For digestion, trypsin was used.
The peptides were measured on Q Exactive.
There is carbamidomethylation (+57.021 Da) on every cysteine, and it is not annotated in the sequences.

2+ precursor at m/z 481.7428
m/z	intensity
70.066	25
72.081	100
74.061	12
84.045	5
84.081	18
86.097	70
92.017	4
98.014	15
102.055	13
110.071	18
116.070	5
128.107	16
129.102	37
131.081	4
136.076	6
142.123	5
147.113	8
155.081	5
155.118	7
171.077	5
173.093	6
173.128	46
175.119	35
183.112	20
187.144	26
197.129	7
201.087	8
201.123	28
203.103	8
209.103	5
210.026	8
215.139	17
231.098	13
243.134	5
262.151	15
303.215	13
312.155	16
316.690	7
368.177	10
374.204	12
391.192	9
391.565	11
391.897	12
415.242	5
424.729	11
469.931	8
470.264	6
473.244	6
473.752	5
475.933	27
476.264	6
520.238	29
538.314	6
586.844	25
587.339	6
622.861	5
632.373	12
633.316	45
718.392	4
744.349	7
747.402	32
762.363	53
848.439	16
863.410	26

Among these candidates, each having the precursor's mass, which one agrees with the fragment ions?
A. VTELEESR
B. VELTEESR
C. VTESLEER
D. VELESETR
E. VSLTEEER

Candidate A, VTELEESR. Matched b and y ions per candidate: 8 for A, 5 for B, 5 for C, 2 for D and 2 for E.

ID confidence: 99%
Peak annotations:
- 175.119: y1+
- 262.151: y2+
- 391.192: y3+
- 520.238: y4+
- 633.316: y5+
- 762.363: y6+
- 863.410: y7+
- 201.123: b2+
- 744.349: y6-H2O+
- 183.112: b2-H2O+
- 312.155: b3-H2O+
- 173.128: a2+
- 203.103: internal-TE-CO
- 215.139: internal-EL-CO
- 231.098: internal-TE
- 243.134: internal-EL
- 72.081: V immonium
- 74.061: T immonium
- 84.045: E-H2O immonium
- 86.097: L/I immonium
- 102.055: E immonium